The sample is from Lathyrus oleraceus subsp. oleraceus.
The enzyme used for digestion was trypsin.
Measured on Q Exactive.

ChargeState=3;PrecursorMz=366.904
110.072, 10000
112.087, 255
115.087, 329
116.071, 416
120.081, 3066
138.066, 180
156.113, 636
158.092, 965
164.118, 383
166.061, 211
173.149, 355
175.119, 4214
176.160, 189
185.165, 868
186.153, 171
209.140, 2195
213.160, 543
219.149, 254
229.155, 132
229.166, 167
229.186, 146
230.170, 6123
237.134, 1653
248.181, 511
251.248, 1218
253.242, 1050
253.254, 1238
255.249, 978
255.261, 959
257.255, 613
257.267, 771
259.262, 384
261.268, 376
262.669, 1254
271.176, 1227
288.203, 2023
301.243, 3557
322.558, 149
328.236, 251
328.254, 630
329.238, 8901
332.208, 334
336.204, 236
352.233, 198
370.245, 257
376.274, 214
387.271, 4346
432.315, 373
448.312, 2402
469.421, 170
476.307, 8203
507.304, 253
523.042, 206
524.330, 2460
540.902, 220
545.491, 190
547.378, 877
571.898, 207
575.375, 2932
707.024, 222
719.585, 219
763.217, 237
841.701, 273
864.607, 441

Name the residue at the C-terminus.
It is arginine (R).

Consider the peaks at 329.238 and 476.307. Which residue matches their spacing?
A residue mass of 147.068, that of phenylalanine (F), matches the observed gap of 147.069.

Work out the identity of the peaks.
175.119 [y1 +R] | 288.203 [y2 +L] | 387.271 [y3 +V] | 524.330 [y4 +H] | 262.669 [y4++] | 329.238 [b1 +[TMT6plex]-V] | 476.307 [b2 +F] | 575.375 [b3 +V] | 158.092 [y1-NH3] | 271.176 [y2-NH3] | 370.245 [y3-NH3] | 507.304 [y4-NH3] | 301.243 [a1] | 448.312 [a2] | 547.378 [a3] | 185.165 [internal-VL-CO] | 209.140 [internal-VH-CO] | 213.160 [internal-VL] | 237.134 [internal-VH] | 336.204 [internal-VHV] | 110.072 [imm H] | 112.087 [imm R-NH3] | 120.081 [imm F] | 230.170 [cleaved tag]

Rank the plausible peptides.
#1 [TMT6plex]-VFVHVLR | near certain

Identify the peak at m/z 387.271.
The m/z 387.271 peak is y3, meaning the last 3 residues (VLR), charge 1+.

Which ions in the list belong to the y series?
y1, y2, y3 and y4.

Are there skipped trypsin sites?
Zero missed sites.

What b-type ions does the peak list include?
b1, b2 and b3.